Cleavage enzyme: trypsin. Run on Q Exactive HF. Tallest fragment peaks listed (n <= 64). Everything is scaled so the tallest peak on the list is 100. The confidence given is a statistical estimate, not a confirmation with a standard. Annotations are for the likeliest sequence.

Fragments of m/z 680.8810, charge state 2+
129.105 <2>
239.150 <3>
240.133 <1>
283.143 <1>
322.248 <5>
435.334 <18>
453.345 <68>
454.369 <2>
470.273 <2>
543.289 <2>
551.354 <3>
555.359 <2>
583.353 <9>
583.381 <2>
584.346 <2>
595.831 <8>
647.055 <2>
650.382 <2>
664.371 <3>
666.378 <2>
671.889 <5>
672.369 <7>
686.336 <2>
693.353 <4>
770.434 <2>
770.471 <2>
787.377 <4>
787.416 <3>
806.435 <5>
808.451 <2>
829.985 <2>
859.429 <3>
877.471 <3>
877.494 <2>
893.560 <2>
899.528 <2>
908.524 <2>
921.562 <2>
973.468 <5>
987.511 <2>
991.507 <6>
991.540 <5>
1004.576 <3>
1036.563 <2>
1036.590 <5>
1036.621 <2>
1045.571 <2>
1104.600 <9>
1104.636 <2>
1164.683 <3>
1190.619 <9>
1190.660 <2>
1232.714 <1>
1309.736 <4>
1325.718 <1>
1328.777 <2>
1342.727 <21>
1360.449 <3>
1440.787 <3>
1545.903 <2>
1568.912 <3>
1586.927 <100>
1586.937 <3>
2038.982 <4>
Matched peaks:
y5: 693.353
y6: 806.435
y7: 877.471
y8: 991.507
y9: 1104.600
b2-H2O: 239.150
b2-NH3: 240.133
parent-NH3 2+: 672.369
Best hit: QKLNAIELEFR 0.90
Modified residues: none
Molecular formula: C61H101N17O18
Share of listed intensity explained: 10%
Cleavages seen: 5 of 10
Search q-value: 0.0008